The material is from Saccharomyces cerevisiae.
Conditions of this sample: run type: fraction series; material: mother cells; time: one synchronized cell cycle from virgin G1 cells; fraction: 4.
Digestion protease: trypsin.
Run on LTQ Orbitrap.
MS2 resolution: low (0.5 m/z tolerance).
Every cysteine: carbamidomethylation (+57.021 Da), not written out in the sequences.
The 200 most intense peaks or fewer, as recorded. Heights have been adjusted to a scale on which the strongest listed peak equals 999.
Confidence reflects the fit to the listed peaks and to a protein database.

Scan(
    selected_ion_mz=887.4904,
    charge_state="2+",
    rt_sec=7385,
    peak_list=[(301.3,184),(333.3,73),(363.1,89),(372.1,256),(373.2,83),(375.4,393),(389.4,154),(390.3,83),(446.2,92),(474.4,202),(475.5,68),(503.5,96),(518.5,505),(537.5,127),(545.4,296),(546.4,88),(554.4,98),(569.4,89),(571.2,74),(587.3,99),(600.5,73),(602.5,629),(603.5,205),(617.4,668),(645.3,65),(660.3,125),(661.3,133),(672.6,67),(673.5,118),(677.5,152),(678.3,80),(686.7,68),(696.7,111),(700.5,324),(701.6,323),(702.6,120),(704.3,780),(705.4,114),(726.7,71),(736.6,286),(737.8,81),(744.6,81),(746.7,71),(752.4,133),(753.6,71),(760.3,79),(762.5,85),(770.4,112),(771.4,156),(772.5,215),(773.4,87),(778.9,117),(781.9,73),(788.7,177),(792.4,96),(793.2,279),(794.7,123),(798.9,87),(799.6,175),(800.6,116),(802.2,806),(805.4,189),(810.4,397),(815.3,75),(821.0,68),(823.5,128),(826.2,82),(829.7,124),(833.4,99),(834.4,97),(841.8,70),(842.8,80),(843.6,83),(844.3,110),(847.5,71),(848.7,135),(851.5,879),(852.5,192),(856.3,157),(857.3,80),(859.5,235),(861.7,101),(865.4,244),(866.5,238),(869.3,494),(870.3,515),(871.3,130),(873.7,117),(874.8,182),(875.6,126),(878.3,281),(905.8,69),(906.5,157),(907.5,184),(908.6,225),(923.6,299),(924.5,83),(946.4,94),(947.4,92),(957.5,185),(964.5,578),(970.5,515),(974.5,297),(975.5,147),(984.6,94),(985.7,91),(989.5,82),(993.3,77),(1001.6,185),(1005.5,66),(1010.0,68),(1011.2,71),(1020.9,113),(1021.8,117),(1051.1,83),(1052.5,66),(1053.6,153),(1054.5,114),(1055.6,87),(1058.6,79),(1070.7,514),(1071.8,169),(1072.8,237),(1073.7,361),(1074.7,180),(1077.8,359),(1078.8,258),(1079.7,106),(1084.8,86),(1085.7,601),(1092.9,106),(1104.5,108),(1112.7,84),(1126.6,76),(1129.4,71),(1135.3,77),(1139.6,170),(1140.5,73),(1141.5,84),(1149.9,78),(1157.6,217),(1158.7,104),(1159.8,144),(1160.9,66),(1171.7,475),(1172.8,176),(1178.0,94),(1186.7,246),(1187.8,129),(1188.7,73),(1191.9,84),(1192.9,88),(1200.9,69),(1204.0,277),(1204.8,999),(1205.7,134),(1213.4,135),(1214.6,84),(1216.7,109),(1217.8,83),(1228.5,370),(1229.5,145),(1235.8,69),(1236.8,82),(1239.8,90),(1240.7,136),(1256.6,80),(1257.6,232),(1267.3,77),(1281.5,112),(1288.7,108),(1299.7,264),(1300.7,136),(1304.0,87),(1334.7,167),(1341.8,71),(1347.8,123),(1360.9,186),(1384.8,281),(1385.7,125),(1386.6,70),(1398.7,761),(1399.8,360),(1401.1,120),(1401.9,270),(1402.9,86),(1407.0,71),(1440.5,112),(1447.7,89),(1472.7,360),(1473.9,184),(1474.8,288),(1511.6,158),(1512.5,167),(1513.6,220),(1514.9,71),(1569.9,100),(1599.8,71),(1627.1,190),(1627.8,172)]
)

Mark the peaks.
m/z 503.5: y4
m/z 569.4: b5
m/z 617.4: y5
m/z 704.3: y6
m/z 705.4: y6 iso1
m/z 792.4: b7-H2O
m/z 810.4: b7
m/z 851.5: y7
m/z 852.5: y7 iso1
m/z 923.6: b8
m/z 924.5: b8 iso1
m/z 964.5: y8
m/z 1052.5: b9-H2O
m/z 1070.7: b9
m/z 1071.8: b9 iso1
m/z 1077.8: y9
m/z 1078.8: y9 iso1
m/z 1157.6: b10
m/z 1158.7: b10 iso1
m/z 1334.7: y11
m/z 1384.8: b12
m/z 1385.7: b12 iso1
m/z 1447.7: y12
m/z 1627.8: b14

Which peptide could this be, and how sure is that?
VNILEQILFSNLENK
Conf.: 0.99

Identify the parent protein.
Cruciform cutting endonuclease 1, mitochondrial (CCE1, Q03702), residues 164 to 178.

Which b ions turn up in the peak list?
b5, b7, b8, b9, b10, b12 and b14.

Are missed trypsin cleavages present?
It has none.

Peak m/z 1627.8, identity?
Peak m/z 1627.8 -> b14: the first 14 residues (VNILEQILFSNLEN), charge 1+.